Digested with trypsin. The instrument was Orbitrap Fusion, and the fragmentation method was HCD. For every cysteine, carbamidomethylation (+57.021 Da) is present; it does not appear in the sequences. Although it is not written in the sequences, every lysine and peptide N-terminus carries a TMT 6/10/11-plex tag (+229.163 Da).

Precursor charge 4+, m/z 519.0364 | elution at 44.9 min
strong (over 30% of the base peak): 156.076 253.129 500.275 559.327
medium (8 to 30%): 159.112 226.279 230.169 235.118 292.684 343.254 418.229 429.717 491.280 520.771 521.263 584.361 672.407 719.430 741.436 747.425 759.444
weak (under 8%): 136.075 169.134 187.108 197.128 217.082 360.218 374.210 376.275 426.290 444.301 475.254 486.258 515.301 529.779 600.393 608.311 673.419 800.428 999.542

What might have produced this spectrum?
LTDISVTDPEKYPH (99%)

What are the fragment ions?
y1 156.08
y2 253.13
y6 999.54
y6++ 500.28
y8++ 608.31
b1 343.25
b2 444.30
b3 559.33
b4 672.41
b5 759.44
y2-H2O 235.12
b2-H2O 426.29
b5-H2O 741.44
internal SV-CO 159.11
internal SV 187.11
internal TD 217.08
internal PEK 584.36
internal PEKY 747.43
imm(Y) 136.08
whole tag 230.17

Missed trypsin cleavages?
1, after K11.

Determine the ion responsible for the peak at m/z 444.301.
Assignment for m/z 444.301: b2, i.e. the first 2 residues (LT), charge 1+.

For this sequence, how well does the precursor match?
m/z (calc) = 519.0372; error = -1.5 ppm.

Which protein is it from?
U6 snRNA-associated Sm-like protein LSm2 (LSM2, Q9Y333), residues 40 to 53.